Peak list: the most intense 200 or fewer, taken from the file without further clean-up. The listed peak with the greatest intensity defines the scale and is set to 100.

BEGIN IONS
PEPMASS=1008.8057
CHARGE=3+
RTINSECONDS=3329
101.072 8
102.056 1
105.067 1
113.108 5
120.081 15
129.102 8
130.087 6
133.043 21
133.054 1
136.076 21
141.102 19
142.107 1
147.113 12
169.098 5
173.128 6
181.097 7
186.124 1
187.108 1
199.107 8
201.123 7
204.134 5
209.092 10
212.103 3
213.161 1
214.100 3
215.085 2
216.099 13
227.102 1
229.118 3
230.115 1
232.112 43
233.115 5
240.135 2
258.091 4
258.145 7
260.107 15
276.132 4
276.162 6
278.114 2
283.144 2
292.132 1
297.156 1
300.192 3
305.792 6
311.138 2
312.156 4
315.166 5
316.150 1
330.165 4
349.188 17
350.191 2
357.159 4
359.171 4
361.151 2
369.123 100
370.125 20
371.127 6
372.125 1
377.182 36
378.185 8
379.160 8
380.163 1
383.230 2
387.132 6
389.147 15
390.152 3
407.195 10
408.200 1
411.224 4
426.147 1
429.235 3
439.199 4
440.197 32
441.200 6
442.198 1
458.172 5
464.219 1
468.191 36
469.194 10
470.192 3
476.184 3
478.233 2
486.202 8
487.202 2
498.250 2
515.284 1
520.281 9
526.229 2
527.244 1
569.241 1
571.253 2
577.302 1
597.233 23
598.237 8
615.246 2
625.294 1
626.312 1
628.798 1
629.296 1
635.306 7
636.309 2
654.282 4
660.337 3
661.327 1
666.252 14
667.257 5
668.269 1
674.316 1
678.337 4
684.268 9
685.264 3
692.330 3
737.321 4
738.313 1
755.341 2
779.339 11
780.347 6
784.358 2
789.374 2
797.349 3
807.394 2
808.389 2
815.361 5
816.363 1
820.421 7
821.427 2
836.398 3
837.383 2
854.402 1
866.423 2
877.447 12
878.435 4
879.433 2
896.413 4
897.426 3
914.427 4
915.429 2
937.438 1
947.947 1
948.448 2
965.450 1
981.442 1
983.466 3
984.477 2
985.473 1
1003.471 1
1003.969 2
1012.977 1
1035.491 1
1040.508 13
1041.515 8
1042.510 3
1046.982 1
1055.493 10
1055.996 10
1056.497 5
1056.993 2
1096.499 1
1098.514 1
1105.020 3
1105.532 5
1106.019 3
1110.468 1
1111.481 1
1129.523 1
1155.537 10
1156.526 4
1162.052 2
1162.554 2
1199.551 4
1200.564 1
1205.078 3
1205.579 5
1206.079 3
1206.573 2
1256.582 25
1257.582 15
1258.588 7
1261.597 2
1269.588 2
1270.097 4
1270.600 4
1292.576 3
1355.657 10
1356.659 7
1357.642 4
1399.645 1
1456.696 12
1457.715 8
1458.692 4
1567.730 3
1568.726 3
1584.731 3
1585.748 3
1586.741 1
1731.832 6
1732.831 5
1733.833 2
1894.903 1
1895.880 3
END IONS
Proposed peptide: EPC(+57.02)VESLVSQYFQTVTDYGK(+58.01)DLMEK [0.30] or something unlisted [0.70]
Observed mass: 3023.395 Da
Annotated peaks:
- imm(Q), 101.072
- a1, 102.056
- imm(F), 120.081
- y1-H2O, 129.102
- y1-NH3, 130.087
- imm(C(cam)), 133.043
- imm(Y), 136.076
- y1, 147.113
- a2, 199.107
- b2-H2O, 209.092
- b2, 227.102
- y2-H2O, 258.145
- internal VSQ-H2O, 297.156
- internal SLV, 300.192
- internal ESL-H2O, 312.156
- internal VSQ, 315.166
- internal VES, 316.150
- internal ESL, 330.165
- internal PC(+57.02)V, 357.159
- internal FQT-H2O, 359.171
- internal SQY-H2O, 361.151
- b3-H2O, 369.123
- b3-H2O M+1, 370.125
- b3-H2O M+2, 371.127
- internal FQT, 377.182
- internal FQT M+1, 378.185
- internal SQY, 379.160
- internal SQY M+1, 380.163
- b3, 387.132
- internal C(+57.02)VE, 389.147
- internal C(+57.02)VE M+1, 390.152
- y3, 407.195
- y3 M+1, 408.200
- internal VESL, 429.235
- internal QYF, 439.199
- b4-H2O, 468.191
- b4-H2O M+1, 469.194
- internal C(+57.02)VES, 476.184
- internal VSQY, 478.233
- b4, 486.202
- b4 M+1, 487.202
- y4, 520.281
- internal SQYF, 526.229
- b5-H2O, 597.233
- b5-H2O M+1, 598.237
- b5, 615.246
- y5, 635.306
- y5 M+1, 636.309
- b6-H2O, 684.268
- y13-H2O^2, 784.358
- b7-H2O, 797.349
- b7, 815.361
- b7 M+1, 816.363
- y7, 878.435
- y7 M+1, 879.433
- b8-H2O, 896.413
- b8, 914.427
- b8 M+1, 915.429
- b9-H2O, 983.466
- b9-H2O M+1, 984.477
- b9-H2O M+2, 985.473
- y16-H2O^2, 1003.471
- y16-H2O^2 M+1, 1003.969
- y17-H2O^2, 1046.982
- y18-H2O^2, 1096.499
- y18^2, 1105.532
- b10, 1129.523
- y9, 1156.526
- y19^2, 1162.052
- y19^2 M+1, 1162.554
- y21-NH3^2, 1261.597
- y21^2, 1270.097
- y21^2 M+1, 1270.600
- b11, 1292.576
- y23^2, 1399.645
- b13, 1567.730
- b13 M+1, 1568.726
- y15, 1895.880

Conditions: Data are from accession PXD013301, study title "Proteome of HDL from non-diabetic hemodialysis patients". Species of origin: Homo sapiens. Sample details: material: HDL from plasma; clinical group: hemodialysis, non-diabetic. Cleaved with trypsin. MS used: Q Exactive.